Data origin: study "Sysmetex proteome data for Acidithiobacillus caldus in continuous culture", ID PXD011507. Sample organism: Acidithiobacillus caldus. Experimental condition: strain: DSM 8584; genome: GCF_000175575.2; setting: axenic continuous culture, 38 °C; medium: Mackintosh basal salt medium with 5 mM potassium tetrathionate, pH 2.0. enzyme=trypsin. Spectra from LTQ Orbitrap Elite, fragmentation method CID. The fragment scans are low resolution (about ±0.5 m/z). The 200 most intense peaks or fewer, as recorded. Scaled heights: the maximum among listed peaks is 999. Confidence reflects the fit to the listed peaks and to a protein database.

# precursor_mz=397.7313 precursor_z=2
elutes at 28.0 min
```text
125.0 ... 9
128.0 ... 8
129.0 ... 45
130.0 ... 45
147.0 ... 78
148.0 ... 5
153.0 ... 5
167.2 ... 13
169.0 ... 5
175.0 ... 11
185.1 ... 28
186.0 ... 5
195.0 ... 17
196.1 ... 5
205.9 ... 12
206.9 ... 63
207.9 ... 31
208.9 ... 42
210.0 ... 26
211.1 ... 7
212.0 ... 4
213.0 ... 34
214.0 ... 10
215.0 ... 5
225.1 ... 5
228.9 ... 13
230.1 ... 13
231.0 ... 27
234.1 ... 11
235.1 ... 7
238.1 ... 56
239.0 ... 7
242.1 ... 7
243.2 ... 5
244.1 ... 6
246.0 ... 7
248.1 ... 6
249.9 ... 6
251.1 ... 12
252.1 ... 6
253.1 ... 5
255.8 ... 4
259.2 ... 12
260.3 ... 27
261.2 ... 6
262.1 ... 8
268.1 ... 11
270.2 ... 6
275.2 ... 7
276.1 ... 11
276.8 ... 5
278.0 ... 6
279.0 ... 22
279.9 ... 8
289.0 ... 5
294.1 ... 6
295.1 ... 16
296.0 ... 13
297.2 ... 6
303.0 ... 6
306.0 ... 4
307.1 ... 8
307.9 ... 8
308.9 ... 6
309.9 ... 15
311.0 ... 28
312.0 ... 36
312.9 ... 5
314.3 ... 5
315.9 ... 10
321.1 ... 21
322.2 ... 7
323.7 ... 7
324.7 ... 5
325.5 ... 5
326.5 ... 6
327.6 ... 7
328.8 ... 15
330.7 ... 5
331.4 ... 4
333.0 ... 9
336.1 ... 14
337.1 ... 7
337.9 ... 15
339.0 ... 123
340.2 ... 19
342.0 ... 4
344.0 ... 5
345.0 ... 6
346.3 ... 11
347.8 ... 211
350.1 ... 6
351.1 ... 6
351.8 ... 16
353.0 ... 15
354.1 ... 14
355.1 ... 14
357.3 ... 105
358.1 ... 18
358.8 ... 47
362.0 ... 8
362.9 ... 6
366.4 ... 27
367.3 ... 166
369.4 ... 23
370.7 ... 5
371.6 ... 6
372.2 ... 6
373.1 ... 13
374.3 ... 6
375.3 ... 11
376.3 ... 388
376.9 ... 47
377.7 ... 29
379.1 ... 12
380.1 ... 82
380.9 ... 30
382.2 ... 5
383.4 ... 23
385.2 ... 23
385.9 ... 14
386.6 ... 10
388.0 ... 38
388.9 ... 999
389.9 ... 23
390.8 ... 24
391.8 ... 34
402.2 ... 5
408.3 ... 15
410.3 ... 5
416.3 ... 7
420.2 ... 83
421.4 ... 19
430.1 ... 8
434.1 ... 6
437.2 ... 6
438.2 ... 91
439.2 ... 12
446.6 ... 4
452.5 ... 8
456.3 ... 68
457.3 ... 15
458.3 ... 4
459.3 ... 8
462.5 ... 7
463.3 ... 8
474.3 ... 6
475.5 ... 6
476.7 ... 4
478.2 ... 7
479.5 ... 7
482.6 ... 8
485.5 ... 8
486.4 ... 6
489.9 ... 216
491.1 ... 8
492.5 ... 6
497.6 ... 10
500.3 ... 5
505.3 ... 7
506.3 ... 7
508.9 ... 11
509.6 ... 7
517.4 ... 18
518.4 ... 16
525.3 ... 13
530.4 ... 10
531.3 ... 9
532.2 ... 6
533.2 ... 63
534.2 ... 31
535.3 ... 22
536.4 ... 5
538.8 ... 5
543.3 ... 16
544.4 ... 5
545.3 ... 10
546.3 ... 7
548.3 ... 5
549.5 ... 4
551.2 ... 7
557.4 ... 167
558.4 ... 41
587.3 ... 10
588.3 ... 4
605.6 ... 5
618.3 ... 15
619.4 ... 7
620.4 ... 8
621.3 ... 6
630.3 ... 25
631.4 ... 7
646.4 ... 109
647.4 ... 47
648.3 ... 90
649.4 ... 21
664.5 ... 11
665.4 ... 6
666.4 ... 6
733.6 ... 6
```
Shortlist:
1) (carb)-GHTVPLK: strong, 90%
Monoisotopic mass: 793.4446 Da | Intensity explained: 43% | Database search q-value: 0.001
Peaks accounted for: y1+ = 147.0, b2+ = 238.1, y2+ = 260.3, a3+ = 311.0, b3-H2O+ = 321.1, b3+ = 339.0, y6++ = 347.8, y3+ = 357.3, y3+ isotope = 358.1, p-H2O++ = 388.9, b4-H2O+ = 420.2, b4+ = 438.2, b4+ isotope = 439.2, y4+ = 456.3, y4+ isotope = 457.3, b5+ = 535.3, b5+ isotope = 536.4, y5+ = 557.4, y5+ isotope = 558.4, b6-H2O+ = 630.3, b6-H2O+ isotope = 631.4, b6+ = 648.3, b6+ isotope = 649.4